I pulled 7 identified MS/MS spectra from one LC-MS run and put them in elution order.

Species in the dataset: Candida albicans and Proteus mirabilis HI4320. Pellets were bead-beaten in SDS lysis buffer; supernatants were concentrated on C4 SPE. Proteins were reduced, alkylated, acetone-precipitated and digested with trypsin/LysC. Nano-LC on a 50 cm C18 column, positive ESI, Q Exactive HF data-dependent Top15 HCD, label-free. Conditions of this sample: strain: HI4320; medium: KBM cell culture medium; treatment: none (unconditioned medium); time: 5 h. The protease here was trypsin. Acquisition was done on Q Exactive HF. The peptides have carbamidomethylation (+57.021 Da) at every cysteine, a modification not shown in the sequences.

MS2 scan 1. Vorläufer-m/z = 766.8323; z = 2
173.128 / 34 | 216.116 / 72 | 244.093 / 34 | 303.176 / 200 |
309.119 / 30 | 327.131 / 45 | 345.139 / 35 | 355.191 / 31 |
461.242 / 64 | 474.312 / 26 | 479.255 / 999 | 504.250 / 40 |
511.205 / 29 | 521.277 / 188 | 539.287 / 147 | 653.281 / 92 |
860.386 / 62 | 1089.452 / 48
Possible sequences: {"GGETVNDQNAEDQR": "90%"}
Formula: C58H93N21O28
Calculated mass: 1531.6499 Da
Mass error: +0.1 ppm
Protein match: Chaperone protein ClpB (clpB, B4EUX6)
Residues whose order the peaks leave open: G1-E3, N6-D7, Q8-D12, Q13-R14
Fragment matches:
173.128 / 34 = ? | 216.116 / 72 = ? | 244.093 / 34 = b3 | 303.176 / 200 = y2 |
309.119 / 30 = ? | 327.131 / 45 = b4-H2O | 345.139 / 35 = b4 | 355.191 / 31 = ? |
461.242 / 64 = ? | 474.312 / 26 = ? | 479.255 / 999 = ? | 504.250 / 40 = ? |
511.205 / 29 = ? | 521.277 / 188 = ? | 539.287 / 147 = ? | 653.281 / 92 = ? |
860.386 / 62 = y7 | 1089.452 / 48 = y9

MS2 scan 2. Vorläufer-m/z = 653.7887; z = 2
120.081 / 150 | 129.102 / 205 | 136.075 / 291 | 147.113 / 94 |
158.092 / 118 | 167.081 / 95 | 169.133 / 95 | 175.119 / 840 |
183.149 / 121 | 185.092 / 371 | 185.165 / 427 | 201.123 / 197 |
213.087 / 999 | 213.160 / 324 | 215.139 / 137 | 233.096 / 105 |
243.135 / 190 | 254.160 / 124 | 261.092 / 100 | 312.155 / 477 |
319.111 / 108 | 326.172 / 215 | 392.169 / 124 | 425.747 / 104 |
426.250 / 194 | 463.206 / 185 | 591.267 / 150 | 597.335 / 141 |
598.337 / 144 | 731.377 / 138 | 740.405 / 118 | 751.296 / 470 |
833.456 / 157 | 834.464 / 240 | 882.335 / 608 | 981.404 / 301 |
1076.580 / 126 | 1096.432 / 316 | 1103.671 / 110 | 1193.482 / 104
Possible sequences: {"IPDVMCQAGCR": "99%"}
Formula: C51H87N17O17S3
Calculated mass: 1305.5628 Da
Mass error: +0.0 ppm
Protein match: L-seryl-tRNA(Sec) selenium transferase (selA, B4F0S0)
Residues whose order the peaks leave open: G9-C10
Fragment matches:
120.081 / 150 = ? | 129.102 / 205 = ? | 136.075 / 291 = ? | 147.113 / 94 = ? |
158.092 / 118 = y1-NH3 | 167.081 / 95 = ? | 169.133 / 95 = ? | 175.119 / 840 = y1 |
183.149 / 121 = a2 | 185.092 / 371 = ? | 185.165 / 427 = ? | 201.123 / 197 = ? |
213.087 / 999 = ? | 213.160 / 324 = ? | 215.139 / 137 = ? | 233.096 / 105 = ? |
243.135 / 190 = ? | 254.160 / 124 = ? | 261.092 / 100 = ? | 312.155 / 477 = int(PDV) |
319.111 / 108 = ? | 326.172 / 215 = b3 | 392.169 / 124 = y3 | 425.747 / 104 = ? |
426.250 / 194 = ? | 463.206 / 185 = y4 | 591.267 / 150 = y5 | 597.335 / 141 = ? |
598.337 / 144 = ? | 731.377 / 138 = ? | 740.405 / 118 = ? | 751.296 / 470 = y6 |
833.456 / 157 = ? | 834.464 / 240 = ? | 882.335 / 608 = y7 | 981.404 / 301 = y8 |
1076.580 / 126 = ? | 1096.432 / 316 = y9 | 1103.671 / 110 = ? | 1193.482 / 104 = y10

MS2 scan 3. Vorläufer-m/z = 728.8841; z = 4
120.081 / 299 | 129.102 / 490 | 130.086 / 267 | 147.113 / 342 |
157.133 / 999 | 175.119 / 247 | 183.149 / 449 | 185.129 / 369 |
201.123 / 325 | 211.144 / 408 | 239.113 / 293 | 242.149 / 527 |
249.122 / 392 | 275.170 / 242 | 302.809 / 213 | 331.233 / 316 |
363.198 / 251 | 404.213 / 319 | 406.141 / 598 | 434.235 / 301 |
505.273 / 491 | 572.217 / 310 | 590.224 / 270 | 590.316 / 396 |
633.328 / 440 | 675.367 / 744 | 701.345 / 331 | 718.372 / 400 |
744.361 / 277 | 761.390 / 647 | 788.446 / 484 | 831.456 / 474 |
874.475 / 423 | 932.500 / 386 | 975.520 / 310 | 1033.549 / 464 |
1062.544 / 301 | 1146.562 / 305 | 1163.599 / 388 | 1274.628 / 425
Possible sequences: {"NREDRPTSSKPSAPLITSTLQQAASTR": "90%"}
Formula: C120H206N40O44
Calculated mass: 2911.5112 Da
Mass error: -1.3 ppm
Protein match: DNA topoisomerase 1 (topA, B4EW25)
Residues whose order the peaks leave open: N1-I16, S25-T26
Fragment matches:
120.081 / 299 = ? | 129.102 / 490 = ? | 130.086 / 267 = ? | 147.113 / 342 = ? |
157.133 / 999 = ? | 175.119 / 247 = y1 | 183.149 / 449 = ? | 185.129 / 369 = ? |
201.123 / 325 = ? | 211.144 / 408 = ? | 239.113 / 293 = ? | 242.149 / 527 = ? |
249.122 / 392 = ? | 275.170 / 242 = ? | 302.809 / 213 = ? | 331.233 / 316 = ? |
363.198 / 251 = y3 | 404.213 / 319 = ? | 406.141 / 598 = ? | 434.235 / 301 = y4 |
505.273 / 491 = y5 | 572.217 / 310 = ? | 590.224 / 270 = ? | 590.316 / 396 = ? |
633.328 / 440 = y6 | 675.367 / 744 = ? | 701.345 / 331 = ? | 718.372 / 400 = ? |
744.361 / 277 = y7-NH3 | 761.390 / 647 = y7 | 788.446 / 484 = ? | 831.456 / 474 = ? |
874.475 / 423 = y8 | 932.500 / 386 = ? | 975.520 / 310 = y9 | 1033.549 / 464 = ? |
1062.544 / 301 = y10 | 1146.562 / 305 = y11-NH3 | 1163.599 / 388 = y11 | 1274.628 / 425 = ?
Probable second peptide in the scan: AIGADNELGTIEAGK (2+), giving 147.113: y1, 185.129: b2, 242.149: b3, 275.170: y3, 404.213: y4, 675.367: y7, 788.446: y8, 1274.628: y13

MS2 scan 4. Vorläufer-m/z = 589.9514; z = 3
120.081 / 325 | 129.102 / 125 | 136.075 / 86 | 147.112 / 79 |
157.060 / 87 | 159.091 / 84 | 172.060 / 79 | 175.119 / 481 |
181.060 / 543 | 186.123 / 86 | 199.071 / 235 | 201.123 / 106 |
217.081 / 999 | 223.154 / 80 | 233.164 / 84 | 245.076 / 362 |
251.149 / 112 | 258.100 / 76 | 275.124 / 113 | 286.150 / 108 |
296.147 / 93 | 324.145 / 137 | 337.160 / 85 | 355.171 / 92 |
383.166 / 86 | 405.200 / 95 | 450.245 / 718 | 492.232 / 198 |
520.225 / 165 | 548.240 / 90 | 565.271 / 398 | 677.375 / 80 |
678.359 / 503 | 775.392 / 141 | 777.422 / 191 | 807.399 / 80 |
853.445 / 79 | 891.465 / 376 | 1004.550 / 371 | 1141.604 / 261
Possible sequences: {"DESGTHHLNVLDFQR": "99%"}
Formula: C75H114N24O26
Calculated mass: 1766.8336 Da
Mass error: -0.7 ppm
Protein match: 1,4-dihydroxy-2-naphthoyl-CoA synthase (menB, B4EZ40)
Residues whose order the peaks leave open: D1-E2, S3-H6, F13-Q14
Fragment matches:
120.081 / 325 = imm F | 129.102 / 125 = ? | 136.075 / 86 = ? | 147.112 / 79 = ? |
157.060 / 87 = ? | 159.091 / 84 = ? | 172.060 / 79 = ? | 175.119 / 481 = y1 |
181.060 / 543 = ? | 186.123 / 86 = ? | 199.071 / 235 = ? | 201.123 / 106 = ? |
217.081 / 999 = a2 | 223.154 / 80 = int(HL-CO) | 233.164 / 84 = ? | 245.076 / 362 = b2 |
251.149 / 112 = int(HL) | 258.100 / 76 = ? | 275.124 / 113 = int(HH) | 286.150 / 108 = y2-NH3 |
296.147 / 93 = ? | 324.145 / 137 = ? | 337.160 / 85 = ? | 355.171 / 92 = ? |
383.166 / 86 = int(SGTH) | 405.200 / 95 = ? | 450.245 / 718 = y3 | 492.232 / 198 = ? |
520.225 / 165 = ? | 548.240 / 90 = y4-NH3 | 565.271 / 398 = y4 | 677.375 / 80 = ? |
678.359 / 503 = y5 | 775.392 / 141 = ? | 777.422 / 191 = y6 | 807.399 / 80 = ? |
853.445 / 79 = ? | 891.465 / 376 = y7 | 1004.550 / 371 = y8 | 1141.604 / 261 = y9

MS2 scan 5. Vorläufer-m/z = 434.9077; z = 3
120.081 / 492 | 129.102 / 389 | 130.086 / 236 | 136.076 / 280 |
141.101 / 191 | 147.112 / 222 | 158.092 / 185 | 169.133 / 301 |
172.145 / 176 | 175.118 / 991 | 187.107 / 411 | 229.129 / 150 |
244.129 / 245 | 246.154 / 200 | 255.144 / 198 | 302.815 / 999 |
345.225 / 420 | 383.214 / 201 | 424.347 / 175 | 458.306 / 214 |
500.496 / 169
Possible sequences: {"KDVLMEEIVAR": "99%"}
Formula: C56H99N15O18S
Calculated mass: 1301.7013 Da
Mass error: -0.0 ppm
Protein match: Phosphate acetyltransferase (pta, B4EZE0)
Residues whose order the peaks leave open: K1-D2, V3-E7
Fragment matches:
120.081 / 492 = ? | 129.102 / 389 = ? | 130.086 / 236 = ? | 136.076 / 280 = ? |
141.101 / 191 = ? | 147.112 / 222 = ? | 158.092 / 185 = y1-NH3 | 169.133 / 301 = ? |
172.145 / 176 = ? | 175.118 / 991 = y1 | 187.107 / 411 = ? | 229.129 / 150 = y2-NH3 |
244.129 / 245 = b2 | 246.154 / 200 = y2 | 255.144 / 198 = ? | 302.815 / 999 = ? |
345.225 / 420 = y3 | 383.214 / 201 = ? | 424.347 / 175 = ? | 458.306 / 214 = y4 |
500.496 / 169 = ?

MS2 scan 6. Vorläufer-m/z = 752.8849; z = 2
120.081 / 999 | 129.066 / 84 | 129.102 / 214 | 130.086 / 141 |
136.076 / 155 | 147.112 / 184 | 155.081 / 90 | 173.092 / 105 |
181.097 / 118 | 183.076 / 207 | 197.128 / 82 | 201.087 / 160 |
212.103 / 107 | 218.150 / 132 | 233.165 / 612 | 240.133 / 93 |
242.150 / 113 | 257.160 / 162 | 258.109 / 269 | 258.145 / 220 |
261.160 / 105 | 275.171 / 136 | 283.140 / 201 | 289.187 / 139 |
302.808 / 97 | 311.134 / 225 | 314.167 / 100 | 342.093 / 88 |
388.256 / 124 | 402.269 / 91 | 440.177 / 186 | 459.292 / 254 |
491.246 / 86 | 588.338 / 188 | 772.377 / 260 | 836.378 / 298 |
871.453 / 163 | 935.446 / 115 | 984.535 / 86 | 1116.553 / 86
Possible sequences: {"FLQDDANIEAIQK": "99%"}
Formula: C66H105N17O23
Calculated mass: 1503.7569 Da
Mass error: -1.1 ppm
Protein match: Phosphoheptose isomerase (gmhA, B4EUT1)
Residues whose order the peaks leave open: F1-L2, D4-I8
Fragment matches:
120.081 / 999 = imm F | 129.066 / 84 = ? | 129.102 / 214 = y1-H2O | 130.086 / 141 = y1-NH3 |
136.076 / 155 = ? | 147.112 / 184 = y1 | 155.081 / 90 = ? | 173.092 / 105 = ? |
181.097 / 118 = ? | 183.076 / 207 = ? | 197.128 / 82 = ? | 201.087 / 160 = ? |
212.103 / 107 = ? | 218.150 / 132 = ? | 233.165 / 612 = a2 | 240.133 / 93 = ? |
242.150 / 113 = int(LQ) | 257.160 / 162 = y2-H2O | 258.109 / 269 = ? | 258.145 / 220 = y2-NH3 |
261.160 / 105 = b2 | 275.171 / 136 = y2 | 283.140 / 201 = ? | 289.187 / 139 = ? |
302.808 / 97 = ? | 311.134 / 225 = ? | 314.167 / 100 = ? | 342.093 / 88 = ? |
388.256 / 124 = y3 | 402.269 / 91 = ? | 440.177 / 186 = ? | 459.292 / 254 = y4 |
491.246 / 86 = ? | 588.338 / 188 = y5 | 772.377 / 260 = ? | 836.378 / 298 = ? |
871.453 / 163 = ? | 935.446 / 115 = ? | 984.535 / 86 = ? | 1116.553 / 86 = y10
Probable second peptide in the scan: EAGAELVGM[Oxidation]DDLAAK (2+), giving 201.087: b2, 218.150: y2, 258.109: b3, 289.187: y3, 402.269: y4, 836.378: y8, 935.446: y9

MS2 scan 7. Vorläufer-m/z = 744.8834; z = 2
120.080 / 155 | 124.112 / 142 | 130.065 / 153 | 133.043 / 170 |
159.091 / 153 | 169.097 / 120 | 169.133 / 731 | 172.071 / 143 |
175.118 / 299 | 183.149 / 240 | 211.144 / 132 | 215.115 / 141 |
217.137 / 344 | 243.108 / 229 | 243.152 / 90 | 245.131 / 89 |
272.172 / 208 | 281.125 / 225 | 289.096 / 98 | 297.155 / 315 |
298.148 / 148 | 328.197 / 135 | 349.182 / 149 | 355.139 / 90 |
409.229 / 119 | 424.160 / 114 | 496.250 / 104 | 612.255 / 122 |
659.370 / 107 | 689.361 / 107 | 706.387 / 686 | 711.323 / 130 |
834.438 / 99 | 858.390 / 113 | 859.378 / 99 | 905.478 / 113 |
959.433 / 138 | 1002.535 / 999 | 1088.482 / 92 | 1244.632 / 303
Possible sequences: {"LMGGGAPAQPLFSSR": "99%"}
Formula: C65H105N19O19S
Calculated mass: 1487.7555 Da
Mass error: -2.2 ppm
Protein match: Lipoprotein (PMI2350, B4EW38)
Residues whose order the peaks leave open: L1-M2, G3-A6, P10-L11
Fragment matches:
120.080 / 155 = imm F | 124.112 / 142 = ? | 130.065 / 153 = ? | 133.043 / 170 = ? |
159.091 / 153 = ? | 169.097 / 120 = int(AP) | 169.133 / 731 = ? | 172.071 / 143 = int(GGG) |
175.118 / 299 = y1 | 183.149 / 240 = int(PL-CO) | 211.144 / 132 = int(PL) | 215.115 / 141 = ? |
217.137 / 344 = a2 | 243.108 / 229 = int(GGGA) | 243.152 / 90 = ? | 245.131 / 89 = b2 |
272.172 / 208 = ? | 281.125 / 225 = ? | 289.096 / 98 = ? | 297.155 / 315 = int(PAQ) |
298.148 / 148 = ? | 328.197 / 135 = ? | 349.182 / 149 = y3 | 355.139 / 90 = ? |
409.229 / 119 = ? | 424.160 / 114 = ? | 496.250 / 104 = y4 | 612.255 / 122 = ? |
659.370 / 107 = ? | 689.361 / 107 = y6-NH3 | 706.387 / 686 = y6 | 711.323 / 130 = ? |
834.438 / 99 = y7 | 858.390 / 113 = ? | 859.378 / 99 = ? | 905.478 / 113 = y8 |
959.433 / 138 = ? | 1002.535 / 999 = y9 | 1088.482 / 92 = ? | 1244.632 / 303 = y13